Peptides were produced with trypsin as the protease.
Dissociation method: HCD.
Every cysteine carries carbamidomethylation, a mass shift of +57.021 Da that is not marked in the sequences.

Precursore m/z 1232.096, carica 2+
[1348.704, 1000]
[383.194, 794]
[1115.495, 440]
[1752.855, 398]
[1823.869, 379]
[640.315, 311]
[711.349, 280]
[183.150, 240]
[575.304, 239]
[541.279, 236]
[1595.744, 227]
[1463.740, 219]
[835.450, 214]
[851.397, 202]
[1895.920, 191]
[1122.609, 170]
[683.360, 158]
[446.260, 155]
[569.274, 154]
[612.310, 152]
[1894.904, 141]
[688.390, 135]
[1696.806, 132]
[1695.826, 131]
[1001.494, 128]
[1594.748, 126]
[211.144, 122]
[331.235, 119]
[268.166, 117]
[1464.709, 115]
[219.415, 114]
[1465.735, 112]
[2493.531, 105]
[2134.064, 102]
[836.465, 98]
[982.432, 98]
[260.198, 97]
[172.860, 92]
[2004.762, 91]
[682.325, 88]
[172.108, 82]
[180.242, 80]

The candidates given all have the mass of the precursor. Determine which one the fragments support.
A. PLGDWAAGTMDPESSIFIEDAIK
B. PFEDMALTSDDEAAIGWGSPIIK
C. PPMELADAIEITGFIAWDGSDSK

The answer is A, PLGDWAAGTMDPESSIFIEDAIK.

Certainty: almost certain, 99%
Explained peaks:
183.150: a2
211.144: b2
260.198: y2
268.166: b3
331.235: y3
383.194: b4
446.260: y4
541.279: a5
569.274: b5
575.304: y5
640.315: b6
688.390: y6
711.349: b7
835.450: y7
851.397: b9-H2O
1115.495: b11
1122.609: y10
1348.704: y12
1463.740: y13
1594.748: y14
1595.744: y14 iso1
1695.826: y15
1752.855: y16
1823.869: y17
1894.904: y18
1895.920: y18 iso1